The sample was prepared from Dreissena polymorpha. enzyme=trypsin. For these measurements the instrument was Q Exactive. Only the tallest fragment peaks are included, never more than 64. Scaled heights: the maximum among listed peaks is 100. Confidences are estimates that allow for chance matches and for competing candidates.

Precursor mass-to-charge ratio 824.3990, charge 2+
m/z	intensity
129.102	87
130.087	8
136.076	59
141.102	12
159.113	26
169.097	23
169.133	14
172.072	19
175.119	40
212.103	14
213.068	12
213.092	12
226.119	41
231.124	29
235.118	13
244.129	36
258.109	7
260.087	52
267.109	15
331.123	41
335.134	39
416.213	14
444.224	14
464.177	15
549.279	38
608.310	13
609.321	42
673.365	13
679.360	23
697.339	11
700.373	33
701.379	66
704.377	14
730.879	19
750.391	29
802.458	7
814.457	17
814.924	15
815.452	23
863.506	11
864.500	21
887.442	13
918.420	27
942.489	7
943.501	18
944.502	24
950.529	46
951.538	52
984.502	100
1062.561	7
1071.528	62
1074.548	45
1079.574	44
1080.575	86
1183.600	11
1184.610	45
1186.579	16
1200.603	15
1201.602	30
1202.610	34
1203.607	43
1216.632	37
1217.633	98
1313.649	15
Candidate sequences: {"NGYELSPHAAANFTR": "firm, 99%"}
Molecular formula: C72H106N22O23; Calculated monoisotopic mass: 1646.7801 Da; Error: +2.0 ppm; Explained intensity: 25%; Cleavages seen: 10 of 14; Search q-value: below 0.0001; Protein's organism: Dreissena polymorpha; Measured neutral mass: 1646.783 Da; Order taken from the database: N1-G2, A11-T14
Identified fragments: y1 = 175.119 | y5 = 608.310 | y6 = 679.360 | y7 = 750.391 | y8 = 887.442 | y8++ = 444.224 | y9 = 984.502 | y10 = 1071.528 | y11 = 1184.610 | y12 = 1313.649 | b2 = 172.072 | b3 = 335.134 | b4 = 464.177 | immonium Y = 136.076